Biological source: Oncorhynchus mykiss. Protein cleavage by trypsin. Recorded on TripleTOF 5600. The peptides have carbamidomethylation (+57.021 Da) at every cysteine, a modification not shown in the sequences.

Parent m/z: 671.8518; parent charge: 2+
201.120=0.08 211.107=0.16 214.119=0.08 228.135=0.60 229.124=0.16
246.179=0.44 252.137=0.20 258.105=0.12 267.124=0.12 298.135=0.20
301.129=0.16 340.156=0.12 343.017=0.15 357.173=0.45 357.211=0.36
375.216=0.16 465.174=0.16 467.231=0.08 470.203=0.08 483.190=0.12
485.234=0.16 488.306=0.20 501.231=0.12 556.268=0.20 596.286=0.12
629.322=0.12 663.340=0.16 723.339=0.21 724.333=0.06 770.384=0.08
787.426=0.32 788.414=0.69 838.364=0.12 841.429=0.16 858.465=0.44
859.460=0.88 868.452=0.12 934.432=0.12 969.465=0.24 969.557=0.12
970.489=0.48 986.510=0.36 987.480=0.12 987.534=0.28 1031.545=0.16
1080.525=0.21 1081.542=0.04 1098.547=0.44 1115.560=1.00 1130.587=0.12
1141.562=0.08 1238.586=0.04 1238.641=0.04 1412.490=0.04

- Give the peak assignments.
  211.107	b2-NH3
228.135	b2
246.179	y2
258.105	internal-EQ
340.156	b3-NH3
357.173	b3
357.211	y3-H2O
375.216	y3
467.231	b4-H2O
485.234	b4
488.306	y4
556.268	b5
663.340	precursor-NH3++
770.384	y7-NH3
787.426	y7
838.364	b8-NH3
841.429	y8-NH3
858.465	y8
986.510	y9
1098.547	y10-NH3
1115.560	y10

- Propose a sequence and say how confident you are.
  1. NLEQANGQLEVK (99%)

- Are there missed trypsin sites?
  The peptide contains none.